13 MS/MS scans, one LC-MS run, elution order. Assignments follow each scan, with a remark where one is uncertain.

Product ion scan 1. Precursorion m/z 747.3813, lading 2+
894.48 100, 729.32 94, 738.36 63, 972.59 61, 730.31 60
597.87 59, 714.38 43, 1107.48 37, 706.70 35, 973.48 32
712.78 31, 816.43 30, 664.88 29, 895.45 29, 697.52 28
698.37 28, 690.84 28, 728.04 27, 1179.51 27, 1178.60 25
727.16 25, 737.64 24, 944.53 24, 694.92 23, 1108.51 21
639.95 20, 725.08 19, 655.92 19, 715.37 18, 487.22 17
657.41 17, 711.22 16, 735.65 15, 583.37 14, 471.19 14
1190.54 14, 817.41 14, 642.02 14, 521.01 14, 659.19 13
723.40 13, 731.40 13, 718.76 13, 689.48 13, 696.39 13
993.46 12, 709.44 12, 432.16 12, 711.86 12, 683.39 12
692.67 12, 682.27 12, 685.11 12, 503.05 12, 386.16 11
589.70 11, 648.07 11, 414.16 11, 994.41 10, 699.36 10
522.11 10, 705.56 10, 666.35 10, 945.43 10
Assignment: NTVAYQGGYHVGVK at M+1
Est. probability: 0.60
Peak labels:
ion	m/z
parent-H2O++	738.36
y10	1107.48
y8	816.43
y11	1178.60
y9	944.53
y10 13C	1108.51
b11	1190.54
y8 13C	817.41
b6-H2O	659.19
b4	386.16
y9 13C	945.43

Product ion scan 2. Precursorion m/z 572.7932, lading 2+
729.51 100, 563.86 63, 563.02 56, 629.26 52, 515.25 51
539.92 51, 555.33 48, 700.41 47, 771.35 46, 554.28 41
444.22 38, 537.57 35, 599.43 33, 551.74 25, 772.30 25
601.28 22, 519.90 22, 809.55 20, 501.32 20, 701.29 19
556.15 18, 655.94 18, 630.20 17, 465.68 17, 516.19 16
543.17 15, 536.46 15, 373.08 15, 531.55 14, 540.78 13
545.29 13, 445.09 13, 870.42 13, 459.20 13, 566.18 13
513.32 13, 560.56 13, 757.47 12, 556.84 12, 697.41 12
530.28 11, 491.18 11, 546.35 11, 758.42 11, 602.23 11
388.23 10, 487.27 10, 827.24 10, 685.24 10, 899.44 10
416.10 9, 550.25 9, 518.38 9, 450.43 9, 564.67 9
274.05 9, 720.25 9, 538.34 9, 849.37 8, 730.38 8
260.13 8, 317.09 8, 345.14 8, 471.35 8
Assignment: DEAAGVAAAAAAR at M+1
Est. probability: 0.95
Share of listed intensity explained: 25%
Order taken from the database: D1-E2, A11-R13
Peak labels:
ion	m/z
parent-H2O++	563.02
y8	700.41
b5	444.22
y7	601.28
y8 13C	701.29
b6	543.17
b5 13C	445.09
y5	459.20
y9	757.47
y6	530.28
y7 13C	602.23
y4	388.23
b10	827.24
b8	685.24
y11	899.44
a5	416.10
y11++	450.43
y3	317.09

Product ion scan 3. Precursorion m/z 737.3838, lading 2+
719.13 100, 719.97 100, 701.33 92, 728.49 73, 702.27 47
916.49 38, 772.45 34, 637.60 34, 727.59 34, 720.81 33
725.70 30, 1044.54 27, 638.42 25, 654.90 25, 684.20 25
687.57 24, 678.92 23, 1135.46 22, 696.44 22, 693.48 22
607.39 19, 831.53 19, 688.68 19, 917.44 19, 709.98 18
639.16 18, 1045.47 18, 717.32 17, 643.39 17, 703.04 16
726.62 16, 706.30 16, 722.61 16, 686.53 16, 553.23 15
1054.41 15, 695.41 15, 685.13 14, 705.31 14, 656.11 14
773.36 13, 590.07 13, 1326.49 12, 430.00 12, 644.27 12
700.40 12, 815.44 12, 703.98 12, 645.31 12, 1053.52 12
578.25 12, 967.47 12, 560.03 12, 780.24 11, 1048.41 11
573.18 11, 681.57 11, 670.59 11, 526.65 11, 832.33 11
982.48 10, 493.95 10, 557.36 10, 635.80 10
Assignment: LSDIQSQPESQLK at M+1
Est. probability: 0.60
Peak labels:
ion	m/z
y6	701.33
y6 13C	702.27
y8	916.49
b7	772.45
parent-H2O++	727.59
y9	1044.54
y8 13C	917.44
y9 13C	1045.47
b7 13C	773.36
b12	1326.49
b5	557.36

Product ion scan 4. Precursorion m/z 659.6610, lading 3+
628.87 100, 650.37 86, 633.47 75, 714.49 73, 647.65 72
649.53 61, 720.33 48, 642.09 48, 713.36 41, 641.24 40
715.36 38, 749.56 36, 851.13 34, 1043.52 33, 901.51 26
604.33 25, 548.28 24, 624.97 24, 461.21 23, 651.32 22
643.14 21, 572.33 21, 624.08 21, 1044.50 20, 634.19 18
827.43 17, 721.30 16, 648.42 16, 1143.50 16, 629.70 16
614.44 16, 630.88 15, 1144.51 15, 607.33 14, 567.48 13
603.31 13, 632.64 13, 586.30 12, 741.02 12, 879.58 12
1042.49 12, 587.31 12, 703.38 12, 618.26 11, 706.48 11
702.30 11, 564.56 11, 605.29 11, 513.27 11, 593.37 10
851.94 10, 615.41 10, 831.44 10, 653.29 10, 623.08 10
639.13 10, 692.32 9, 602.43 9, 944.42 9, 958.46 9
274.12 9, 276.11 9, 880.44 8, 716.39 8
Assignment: VTSNQGEELGQIATSNATR at M+1
Est. probability: 0.99
Share of listed intensity explained: 31%
Order taken from the database: V1-L9, G10-Q11, N16-A17
Peak labels:
ion	m/z
b12++	628.87
y6	649.53
y7	720.33
b15-H2O++	749.56
b17++	851.13
b18++	901.51
y5	548.28
y4	461.21
b11++	572.33
b8-H2O	827.43
y7 13C	721.30
b11	1143.50
y7-H2O	702.30
b5-NH3	513.27
b9	958.46
y2	276.11

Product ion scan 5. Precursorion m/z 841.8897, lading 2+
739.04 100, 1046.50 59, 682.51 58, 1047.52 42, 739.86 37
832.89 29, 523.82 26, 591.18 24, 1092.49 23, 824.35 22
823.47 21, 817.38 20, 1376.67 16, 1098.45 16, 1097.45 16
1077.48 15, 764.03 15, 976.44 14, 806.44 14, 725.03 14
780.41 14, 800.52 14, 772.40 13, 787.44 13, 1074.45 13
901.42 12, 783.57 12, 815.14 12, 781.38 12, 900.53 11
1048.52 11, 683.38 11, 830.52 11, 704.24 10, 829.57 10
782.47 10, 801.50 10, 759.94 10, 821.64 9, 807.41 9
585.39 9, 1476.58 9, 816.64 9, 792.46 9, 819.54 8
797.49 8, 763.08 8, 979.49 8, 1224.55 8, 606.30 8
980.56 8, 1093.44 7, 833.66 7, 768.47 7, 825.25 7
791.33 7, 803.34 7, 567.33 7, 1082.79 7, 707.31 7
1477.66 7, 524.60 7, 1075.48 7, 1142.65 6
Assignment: ITDEFTGAGSIGQVC(+57.02)Q
Est. probability: 0.99
Share of listed intensity explained: 22%
Termini: one end was not made by the enzyme
Order taken from the database: I1-E4, G7-G9, G12-V14, C15-Q16
Peak labels:
ion	m/z
parent-H2O++	832.89
y5	591.18
b11	1092.49
b8-H2O	817.38
b14	1376.67
y11	1077.48
y10	976.44
b11-H2O	1074.45
y9-H2O	901.42
y6	704.24
b10	979.49
y12	1224.55
b5	606.30
b11 13C	1093.44
y7	791.33
b6	707.31

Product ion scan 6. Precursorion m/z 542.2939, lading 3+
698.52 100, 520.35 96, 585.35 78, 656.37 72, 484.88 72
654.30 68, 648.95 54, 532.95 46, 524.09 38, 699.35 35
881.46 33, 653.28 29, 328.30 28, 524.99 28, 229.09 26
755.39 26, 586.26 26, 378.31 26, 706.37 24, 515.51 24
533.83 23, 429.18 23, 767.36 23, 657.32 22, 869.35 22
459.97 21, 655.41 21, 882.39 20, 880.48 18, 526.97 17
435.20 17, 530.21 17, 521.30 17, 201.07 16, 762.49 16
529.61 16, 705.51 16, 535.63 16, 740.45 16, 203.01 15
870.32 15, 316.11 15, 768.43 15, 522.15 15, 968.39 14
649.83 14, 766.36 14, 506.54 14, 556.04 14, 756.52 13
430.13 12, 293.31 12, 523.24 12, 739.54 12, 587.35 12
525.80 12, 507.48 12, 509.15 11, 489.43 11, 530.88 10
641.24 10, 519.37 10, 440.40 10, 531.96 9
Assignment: DLVGSAYYVAPEVLK at M+1
Est. probability: 0.90
Share of listed intensity explained: 47%
Order taken from the database: D1-L2, G4-Y7, P11-L14
Peak labels:
ion	m/z
y13++	698.52
b10++	520.35
y5	585.35
y6	656.37
b9++	484.88
y12++	648.95
b2	229.09
y7 or y14++	755.39
y5 13C	586.26
y7++	378.31
b7	706.37
y6 13C	657.32
b8	869.35
y8++	459.97
b8++	435.20
a2	201.07
b8 13C	870.32
b9	968.39
y5++	293.31
b14++	739.54

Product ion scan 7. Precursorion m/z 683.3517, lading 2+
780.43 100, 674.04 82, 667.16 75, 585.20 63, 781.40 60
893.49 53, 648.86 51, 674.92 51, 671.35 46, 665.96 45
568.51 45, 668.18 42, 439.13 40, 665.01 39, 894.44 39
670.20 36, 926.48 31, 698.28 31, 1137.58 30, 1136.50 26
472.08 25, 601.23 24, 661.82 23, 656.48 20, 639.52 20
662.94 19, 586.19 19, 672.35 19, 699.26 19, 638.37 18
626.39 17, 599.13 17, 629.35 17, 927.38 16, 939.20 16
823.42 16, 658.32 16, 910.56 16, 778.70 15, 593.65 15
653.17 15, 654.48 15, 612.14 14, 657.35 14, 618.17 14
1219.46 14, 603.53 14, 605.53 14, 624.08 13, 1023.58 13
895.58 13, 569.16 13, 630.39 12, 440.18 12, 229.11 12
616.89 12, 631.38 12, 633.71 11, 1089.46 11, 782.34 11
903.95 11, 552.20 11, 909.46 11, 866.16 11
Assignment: DLNEILDIYEK at M+1
Est. probability: 0.99
Share of listed intensity explained: 46%
Order taken from the database: D1-L2, N3-E4, E10-K11
Peak labels:
ion	m/z
y6	780.43
parent-H2O++	674.04
y5	667.16
b5	585.20
y6 13C	781.40
y7	893.49
y5 13C	668.18
y3	439.13
y7 13C	894.44
b8	926.48
b6	698.28
y9	1136.50
b4	472.08
b5 13C	586.19
b8 13C	927.38
y3 13C	440.18
b2	229.11
b9	1089.46
y4	552.20
b8-NH3	909.46

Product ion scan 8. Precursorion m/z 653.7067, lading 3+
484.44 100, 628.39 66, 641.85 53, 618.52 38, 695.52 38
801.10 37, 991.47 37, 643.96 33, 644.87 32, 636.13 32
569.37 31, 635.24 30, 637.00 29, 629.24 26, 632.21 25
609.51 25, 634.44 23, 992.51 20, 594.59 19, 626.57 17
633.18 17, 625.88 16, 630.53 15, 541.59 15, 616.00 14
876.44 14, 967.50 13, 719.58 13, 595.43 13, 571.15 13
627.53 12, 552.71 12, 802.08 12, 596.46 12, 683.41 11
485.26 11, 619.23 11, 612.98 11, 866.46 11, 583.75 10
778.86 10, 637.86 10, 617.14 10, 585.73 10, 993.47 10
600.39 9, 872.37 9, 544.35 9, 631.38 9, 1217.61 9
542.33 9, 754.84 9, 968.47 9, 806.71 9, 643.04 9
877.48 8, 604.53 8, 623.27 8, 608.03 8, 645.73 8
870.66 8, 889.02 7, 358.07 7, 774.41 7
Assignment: ILMPNPPIDPELPAISIK at M+1
Est. probability: 0.90
Share of listed intensity explained: 41%
Order taken from the database: P4-N5, P6-I8, P13-I15, S16-K18
Peak labels:
ion	m/z
y9++	484.44
y6	628.39
y13++	695.52
y15++	801.10
b9	991.47
b5	569.37
y6 13C	629.24
b11++	609.51
b9 13C	992.51
b8	876.44
y9	967.50
y16++	866.46
b11-H2O++	600.39
b11	1217.61
y9 13C	968.47
b15++	806.71
b8 13C	877.48
y8	870.66
b3	358.07

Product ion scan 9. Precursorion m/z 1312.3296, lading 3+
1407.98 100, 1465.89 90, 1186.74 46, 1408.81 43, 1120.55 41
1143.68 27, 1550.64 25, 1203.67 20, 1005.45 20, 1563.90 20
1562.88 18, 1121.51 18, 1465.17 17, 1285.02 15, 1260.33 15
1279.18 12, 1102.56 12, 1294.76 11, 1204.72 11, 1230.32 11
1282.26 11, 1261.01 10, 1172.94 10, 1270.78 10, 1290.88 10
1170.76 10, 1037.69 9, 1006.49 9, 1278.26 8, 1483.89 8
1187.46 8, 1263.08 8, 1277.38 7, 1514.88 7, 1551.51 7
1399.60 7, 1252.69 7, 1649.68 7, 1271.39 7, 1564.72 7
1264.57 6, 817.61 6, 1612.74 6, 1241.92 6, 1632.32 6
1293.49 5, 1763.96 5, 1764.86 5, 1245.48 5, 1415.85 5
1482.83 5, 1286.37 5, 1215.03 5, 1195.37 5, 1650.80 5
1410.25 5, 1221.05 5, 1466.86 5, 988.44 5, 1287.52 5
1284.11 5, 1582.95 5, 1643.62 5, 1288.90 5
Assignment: QAPAPALSVAVDPPTFSPNPESSNIQDPEVDALAVYVK at M+1
Est. probability: 0.75
Close rivals: QAPAPALSVAVDPPTFSPN(+0.98)PESSNIQDPEVDALAVYVK, 0.05; QAPAPALSVAVDPPTFSPNPESSN(+0.98)IQDPEVDALAVYVK, 0.05
A deamidated peptide is hard to tell from a heavier isotope of the unmodified one.
Peak labels under the best match:
ion	m/z
y26++	1407.98
y22++	1186.74
b12	1120.55
y29++	1550.64
y11	1203.67
b11	1005.45
b16 13C	1563.90
b16	1562.88
b12 13C	1121.51
y27++	1465.17
y23++	1260.33
b12-H2O	1102.56
y11 13C	1204.72
y19++	1037.69
b11 13C	1006.49
y28++	1514.88
b17	1649.68
b32-H2O++	1612.74
b15	1415.85
b17 13C	1650.80
b11-NH3	988.44
y31++	1643.62

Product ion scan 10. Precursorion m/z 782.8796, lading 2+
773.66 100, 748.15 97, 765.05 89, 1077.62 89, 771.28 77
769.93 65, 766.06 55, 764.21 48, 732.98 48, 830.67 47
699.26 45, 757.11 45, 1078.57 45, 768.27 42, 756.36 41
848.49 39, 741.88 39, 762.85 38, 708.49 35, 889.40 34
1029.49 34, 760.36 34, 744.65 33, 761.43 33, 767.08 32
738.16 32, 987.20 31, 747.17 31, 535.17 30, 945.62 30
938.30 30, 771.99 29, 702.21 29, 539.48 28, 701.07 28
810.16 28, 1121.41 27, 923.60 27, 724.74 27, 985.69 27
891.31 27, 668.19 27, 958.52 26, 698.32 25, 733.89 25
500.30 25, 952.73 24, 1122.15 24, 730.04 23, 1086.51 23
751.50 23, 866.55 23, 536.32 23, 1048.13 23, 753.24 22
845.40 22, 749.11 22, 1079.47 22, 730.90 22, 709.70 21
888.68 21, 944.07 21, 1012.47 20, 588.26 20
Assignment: EFLSELFYSIC(+57.02)R at M+1
Est. probability: 0.60
Peak labels:
ion	m/z
parent-H2O++	773.66
b8	1029.49
y4	535.17
y7	958.52
y5	698.32
b7	866.55
y6	845.40
b5-H2O	588.26

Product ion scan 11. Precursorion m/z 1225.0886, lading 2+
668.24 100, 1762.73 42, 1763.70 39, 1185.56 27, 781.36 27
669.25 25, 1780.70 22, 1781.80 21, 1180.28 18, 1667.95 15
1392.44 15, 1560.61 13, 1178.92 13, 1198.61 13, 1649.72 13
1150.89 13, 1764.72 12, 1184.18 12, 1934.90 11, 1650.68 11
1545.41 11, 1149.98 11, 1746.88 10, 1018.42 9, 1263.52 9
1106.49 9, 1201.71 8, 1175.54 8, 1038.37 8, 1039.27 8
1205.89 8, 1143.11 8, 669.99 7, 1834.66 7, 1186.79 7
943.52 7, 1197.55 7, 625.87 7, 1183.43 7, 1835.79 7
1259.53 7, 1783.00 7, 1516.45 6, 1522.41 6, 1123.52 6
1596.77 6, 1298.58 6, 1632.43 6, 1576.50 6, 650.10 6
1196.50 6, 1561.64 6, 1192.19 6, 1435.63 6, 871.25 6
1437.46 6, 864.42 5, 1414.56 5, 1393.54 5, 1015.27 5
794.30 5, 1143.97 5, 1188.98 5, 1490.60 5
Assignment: AGTVWVNC(+57.02)FDIFDAAIPFGGYK at M+1
Est. probability: 0.90
Share of listed intensity explained: 56%
Order taken from the database: G2-V6, N7-C8, F9-D10, D13-A14, P17-K22
Peak labels:
ion	m/z
y6	668.24
b16-H2O	1762.73
b16-H2O 13C	1763.70
y11	1185.56
y7	781.36
y6 13C	669.25
b16	1780.70
b16 13C	1781.80
y21-H2O++	1180.28
b12-H2O	1392.44
y14	1560.61
b15-H2O	1649.72
b9-NH3	1018.42
b11	1263.52
y10	1038.37
y16	1834.66
y16 13C	1835.79
b14	1596.77
y12	1298.58
y14 13C	1561.64
b8-NH3	871.25
y21++	1188.98

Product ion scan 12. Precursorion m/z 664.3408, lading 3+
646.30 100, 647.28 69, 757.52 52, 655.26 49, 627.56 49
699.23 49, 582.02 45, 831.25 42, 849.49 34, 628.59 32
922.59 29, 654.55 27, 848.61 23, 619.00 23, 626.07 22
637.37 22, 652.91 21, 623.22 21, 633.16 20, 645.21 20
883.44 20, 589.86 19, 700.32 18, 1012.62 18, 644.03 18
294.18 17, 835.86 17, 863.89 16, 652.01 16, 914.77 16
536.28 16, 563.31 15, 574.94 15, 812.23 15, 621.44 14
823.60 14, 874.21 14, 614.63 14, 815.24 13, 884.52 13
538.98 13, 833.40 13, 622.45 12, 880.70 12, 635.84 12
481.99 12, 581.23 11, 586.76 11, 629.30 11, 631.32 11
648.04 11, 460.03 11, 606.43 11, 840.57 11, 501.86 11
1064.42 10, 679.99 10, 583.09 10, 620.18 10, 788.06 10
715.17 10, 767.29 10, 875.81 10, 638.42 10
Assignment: ETVFSVSEVEALYELFK at M+1
Est. probability: 0.85
Close rivals: DTVFSVSEIEALYELFK at M+1, 0.10
More than one sequence is compatible with the scan.
Share of listed intensity explained: 31%
Order taken from the database: E1-T2, S5-V9, E14-L15, F16-K17
Peak labels under the best match:
ion	m/z
b12++	646.30
y13++	757.52
y5	699.23
y14++	831.25
b6-H2O	645.21
y7	883.44
b11++	589.86
y5 13C	700.32
y8	1012.62
y2	294.18
y4	536.28
y6	812.23
y7 13C	884.52
y15++	880.70

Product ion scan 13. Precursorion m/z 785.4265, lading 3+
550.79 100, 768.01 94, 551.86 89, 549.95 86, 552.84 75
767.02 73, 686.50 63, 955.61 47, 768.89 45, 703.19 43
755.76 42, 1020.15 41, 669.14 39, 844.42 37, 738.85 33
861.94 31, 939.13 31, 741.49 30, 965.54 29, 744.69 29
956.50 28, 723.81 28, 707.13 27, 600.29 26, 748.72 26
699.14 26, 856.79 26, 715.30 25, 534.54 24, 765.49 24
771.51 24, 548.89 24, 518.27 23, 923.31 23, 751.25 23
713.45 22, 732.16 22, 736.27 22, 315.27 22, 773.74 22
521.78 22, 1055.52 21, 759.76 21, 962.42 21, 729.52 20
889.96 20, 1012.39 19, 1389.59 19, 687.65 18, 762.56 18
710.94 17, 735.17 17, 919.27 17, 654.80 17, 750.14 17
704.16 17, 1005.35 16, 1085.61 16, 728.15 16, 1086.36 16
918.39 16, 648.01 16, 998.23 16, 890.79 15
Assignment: FEGALPADQLILQIESALEAPK at M+1
Est. probability: 0.90
Share of listed intensity explained: 22%
Order taken from the database: F1-L5, P6-A7, D8-I11, S16-L18, P21-K22
Peak labels:
ion	m/z
b7	686.50
b18++	955.61
b14++	755.76
b19++	1020.15
y8	844.42
y11++	600.29
b13++	699.14
y7	715.30
b5	518.27
y3	315.27
b20++	1055.52
b17-H2O++	889.96
b7 13C	687.65
y10	1085.61
y17++	918.39

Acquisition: Protease for the digest: trypsin. Frag. method: CID. Fragment m/z values are accurate only to about 0.5.